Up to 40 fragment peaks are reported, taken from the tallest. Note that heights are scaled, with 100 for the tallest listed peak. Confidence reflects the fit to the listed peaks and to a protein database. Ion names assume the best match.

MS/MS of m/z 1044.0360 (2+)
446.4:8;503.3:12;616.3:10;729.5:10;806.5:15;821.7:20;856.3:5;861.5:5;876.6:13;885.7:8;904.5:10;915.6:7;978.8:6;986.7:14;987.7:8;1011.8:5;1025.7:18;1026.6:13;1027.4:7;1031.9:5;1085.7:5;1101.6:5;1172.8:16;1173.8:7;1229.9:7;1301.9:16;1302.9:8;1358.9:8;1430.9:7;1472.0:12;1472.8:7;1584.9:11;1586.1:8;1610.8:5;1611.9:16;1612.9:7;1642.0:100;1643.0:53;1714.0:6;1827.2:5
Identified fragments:
| m/z | ion |
|---|---|
| 446.4 | b4 |
| 503.3 | y4 |
| 616.3 | y5 |
| 729.5 | y6 |
| 821.7 | y14 2+ |
| 876.6 | y15-H2O 2+ |
| 885.7 | y15 2+ |
| 915.6 | b8 |
| 978.8 | y17-H2O 2+ |
| 986.7 | y8 |
| 1085.7 | y9 |
| 1101.6 | b10 |
| 1172.8 | y10 |
| 1173.8 | y10 13C |
| 1229.9 | b11 |
| 1301.9 | y11 |
| 1302.9 | y11 13C |
| 1358.9 | b12 |
| 1430.9 | y12 |
| 1472.0 | b13 |
| 1472.8 | b13 13C |
| 1584.9 | b14 |
| 1586.1 | b14 13C |
| 1642.0 | y14 |
| 1643.0 | y14 13C |
| 1714.0 | b15 |
| 1827.2 | b16 |
Candidate: IGFQPNEESVQEIIELNK
Estimated probability: 99%
Calculated monoisotopic mass: 2086.0582 Da; Explained intensity: 77%; Bond coverage: 13 of 17

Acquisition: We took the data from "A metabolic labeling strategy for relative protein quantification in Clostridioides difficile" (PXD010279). Source organism: Clostridioides difficile 630. Conditions of this sample: strain: 630Δerm; material: cells; extract: cytosolic protein fraction; medium: brain heart infusion (BHI) complex medium; time: late exponential phase; internal standard: 15N-labelled cells grown on 15N-CDCM. The proteins were cleaved with trypsin. Peptides were fragmented with CID and the spectra were recorded on LTQ Orbitrap Velos. Fragment masses are of low resolution, good to about 0.5 m/z.